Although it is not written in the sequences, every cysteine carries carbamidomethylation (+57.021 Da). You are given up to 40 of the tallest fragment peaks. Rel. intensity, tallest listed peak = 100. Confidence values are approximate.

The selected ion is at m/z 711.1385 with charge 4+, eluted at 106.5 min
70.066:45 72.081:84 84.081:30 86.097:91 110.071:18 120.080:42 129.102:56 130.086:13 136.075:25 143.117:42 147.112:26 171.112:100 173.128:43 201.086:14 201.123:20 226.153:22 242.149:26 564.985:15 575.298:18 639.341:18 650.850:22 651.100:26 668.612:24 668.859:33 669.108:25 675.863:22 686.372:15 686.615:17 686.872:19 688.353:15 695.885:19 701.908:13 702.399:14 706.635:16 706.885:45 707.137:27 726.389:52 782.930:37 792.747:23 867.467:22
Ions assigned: 147.112 y_1+ +K; 675.863 y_13++; 726.389 y_14++ +T; 782.930 y_15++ +L; 564.985 y_16+++ +K; 867.467 y_23+++; 650.850 y_23++++; 668.612 y_24++++ +A; 686.372 y_25++++ +A; 171.112 b_2+ +VA; 242.149 b_3+ +A; 575.298 b_10++; 639.341 b_11++ +K; 695.885 b_12++ +L; 129.102 y_1-H2O+; 130.086 y_1-NH3+; 686.872 b_12-H2O++; 143.117 a_2+; 706.635 parent-H2O++++; 706.885 parent-NH3++++; 226.153 int PK; 70.066 Imm-P; 72.081 Imm-V; 84.081 Imm-K-NH3; 86.097 Imm-L/I; 110.071 Imm-H; 120.080 Imm-F; 651.100 y_23++++ 13C; 668.859 y_24++++ 13C; 669.108 y_24++++ 13C2; 707.137 parent-NH3++++ 13C
Candidate peptides:
1. VAAPKHWMLDKLTGVFAPRPSTGPHK: highly likely
Mods: none
Elemental formula: C131H205N37O32S
Calculated mass: 2840.5272 Da
Mass error: -0.8 ppm
Intensity explained: 85%
Cleavages seen: 8 of 25
Neutral mass: 2840.525 Da
Order not fixed by the main ion series: P4-D10, G14-H25

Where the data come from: The sample originates from Homo sapiens. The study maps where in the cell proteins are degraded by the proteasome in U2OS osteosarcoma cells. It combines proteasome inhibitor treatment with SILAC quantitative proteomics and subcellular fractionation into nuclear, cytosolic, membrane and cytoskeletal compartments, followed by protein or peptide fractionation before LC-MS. Sample conditions: strain: U2OS; material: cells; method: SILAC labelling, Q Exactive. Digestion was done with trypsin. Fragmentation type: HCD.